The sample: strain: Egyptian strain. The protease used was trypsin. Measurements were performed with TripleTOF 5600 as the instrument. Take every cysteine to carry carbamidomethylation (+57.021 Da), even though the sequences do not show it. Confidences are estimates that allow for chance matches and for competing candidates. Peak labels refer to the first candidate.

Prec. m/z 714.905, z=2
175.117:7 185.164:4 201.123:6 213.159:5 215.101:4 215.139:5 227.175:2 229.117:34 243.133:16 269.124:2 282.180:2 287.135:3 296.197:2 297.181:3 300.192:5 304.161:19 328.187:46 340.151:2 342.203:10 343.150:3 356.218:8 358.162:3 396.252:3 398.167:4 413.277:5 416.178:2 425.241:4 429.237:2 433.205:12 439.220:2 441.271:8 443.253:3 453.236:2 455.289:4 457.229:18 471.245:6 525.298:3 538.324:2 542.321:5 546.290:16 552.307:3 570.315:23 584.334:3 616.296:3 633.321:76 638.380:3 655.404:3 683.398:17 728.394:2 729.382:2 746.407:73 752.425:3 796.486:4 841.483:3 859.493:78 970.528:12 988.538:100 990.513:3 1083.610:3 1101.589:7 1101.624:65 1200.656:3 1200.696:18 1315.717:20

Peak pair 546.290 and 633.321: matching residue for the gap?
Spacing 87.031 -> serine (S), residue mass 87.032.

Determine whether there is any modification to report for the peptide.
None to report.

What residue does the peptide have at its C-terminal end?
It is arginine (R).

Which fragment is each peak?
175.117 (y1 +R) | 304.161 (y2 +E) | 433.205 (y3 +E) | 546.290 (y4 +L) | 633.321 (y5 +S) | 746.407 (y6 +L) | 859.493 (y7 +L) | 988.538 (y8 +E) | 1101.624 (y9 +L) | 1200.696 (y10 +V) | 1315.717 (y11 +D) | 229.117 (b2 +ID) | 328.187 (b3 +V) | 441.271 (b4 +L) | 570.315 (b5 +E) | 683.398 (b6 +L) | 796.486 (b7 +L) | 287.135 (y2-NH3) | 416.178 (y3-NH3) | 616.296 (y5-NH3) | 728.394 (y6-H2O) | 729.382 (y6-NH3) | 841.483 (y7-H2O) | 970.528 (y8-H2O) | 1083.610 (y9-H2O) | 552.307 (b5-H2O) | 201.123 (a2) | 300.192 (a3) | 413.277 (a4) | 542.321 (a5) | 655.404 (a6) | 185.164 (int. VL-CO) | 213.159 (int. VL) | 215.101 (int. DV) | 215.139 (int. LE-CO) | 227.175 (int. LL) | 243.133 (int. LE) | 342.203 (int. VLE) | 356.218 (int. LEL) | 443.253 (int. ELLS) | 455.289 (int. VLEL) | 457.229 (int. DVLE)

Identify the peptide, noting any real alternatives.
IDVLELLSLEER
Estimated probability: 0.99